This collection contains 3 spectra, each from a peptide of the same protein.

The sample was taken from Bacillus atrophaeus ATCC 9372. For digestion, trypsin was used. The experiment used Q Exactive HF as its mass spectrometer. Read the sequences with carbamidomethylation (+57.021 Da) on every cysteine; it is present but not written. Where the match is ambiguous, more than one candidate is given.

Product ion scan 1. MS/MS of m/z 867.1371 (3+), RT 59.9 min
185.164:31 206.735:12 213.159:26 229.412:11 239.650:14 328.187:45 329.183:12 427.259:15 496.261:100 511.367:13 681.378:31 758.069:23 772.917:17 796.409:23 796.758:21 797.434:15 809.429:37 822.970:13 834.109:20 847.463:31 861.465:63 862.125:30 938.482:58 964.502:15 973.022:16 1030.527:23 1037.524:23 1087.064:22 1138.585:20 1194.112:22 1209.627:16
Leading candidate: VLDVLDNHKVGSLATVEQGKPHSR
Match confidence: 99%
Fragment matches: 496.261 is y4, 681.378 is y6, 809.429 is y7, 938.482 is y8, 1138.585 is y10, 1209.627 is y11, 847.463 is y16²⁺, 973.022 is y18²⁺, 1030.527 is y19²⁺, 1087.064 is y20²⁺, 758.069 is y21³⁺, 1194.112 is y22²⁺, 834.109 is y23³⁺, 213.159 is b2, 328.187 is b3, 427.259 is b4, 964.502 is y18-NH3²⁺, 772.917 is b15-H2O²⁺, 185.164 is a2, 861.465 is precursor-NH3³⁺, 329.183 is GSLA internal

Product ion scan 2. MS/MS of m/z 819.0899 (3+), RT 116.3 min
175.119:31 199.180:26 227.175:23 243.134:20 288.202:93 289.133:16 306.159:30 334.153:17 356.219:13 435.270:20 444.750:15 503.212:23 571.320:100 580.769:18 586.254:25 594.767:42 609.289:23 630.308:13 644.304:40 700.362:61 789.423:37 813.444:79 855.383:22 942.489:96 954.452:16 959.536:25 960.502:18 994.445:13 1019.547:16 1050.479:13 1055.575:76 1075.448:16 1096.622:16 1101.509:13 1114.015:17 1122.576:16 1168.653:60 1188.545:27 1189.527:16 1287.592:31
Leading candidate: WFDGKDDPNLVILEIEPADIR
Match confidence: 99%
Fragment matches: 175.119 is y1, 288.202 is y2, 571.320 is y5, 700.362 is y6, 813.444 is y7, 942.489 is y8, 1055.575 is y9, 1168.653 is y10, 334.153 is b2, 1075.448 is b9, 1188.545 is b10, 594.767 is b10²⁺, 1287.592 is b11, 644.304 is b11²⁺, 586.254 is b10-NH3²⁺, 306.159 is a2, 199.180 is IL-CO internal, 227.175 is IL internal, 243.134 is LE internal, 356.219 is ILE internal

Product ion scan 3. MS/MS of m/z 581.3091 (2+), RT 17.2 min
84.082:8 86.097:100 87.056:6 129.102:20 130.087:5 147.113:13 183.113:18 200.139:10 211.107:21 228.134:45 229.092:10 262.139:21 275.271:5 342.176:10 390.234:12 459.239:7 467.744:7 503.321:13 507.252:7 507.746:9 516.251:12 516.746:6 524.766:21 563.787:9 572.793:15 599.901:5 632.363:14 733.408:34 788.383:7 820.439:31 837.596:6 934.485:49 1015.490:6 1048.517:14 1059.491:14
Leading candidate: LNNSTELKDK
Match confidence: 99%
Fragment matches: 147.113 is y1, 262.139 is y2, 390.234 is y3, 503.321 is y4, 632.363 is y5, 733.408 is y6, 820.439 is y7, 934.485 is y8, 467.744 is y8²⁺, 1048.517 is y9, 524.766 is y9²⁺, 228.134 is b2, 342.176 is b3, 1015.490 is b9, 129.102 is y1-H2O, 130.087 is y1-NH3, 516.251 is y9-NH3²⁺, 211.107 is b2-NH3, 200.139 is a2, 572.793 is precursor-NH3²⁺, 229.092 is NN internal, 84.082 is imm(K-NH3), 86.097 is imm(L/I), 87.056 is imm(N)

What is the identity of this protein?
General stress protein (BATR1942_20825, A0ABM5M4J8).

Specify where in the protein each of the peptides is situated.
VLDVLDNHKVGSLATVEQGKPHSR (10-33), LNNSTELKDK (88-97), WFDGKDDPNLVILEIEPADIR (106-126).

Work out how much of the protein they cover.
Residue count: 55 covered of 142 total (39%).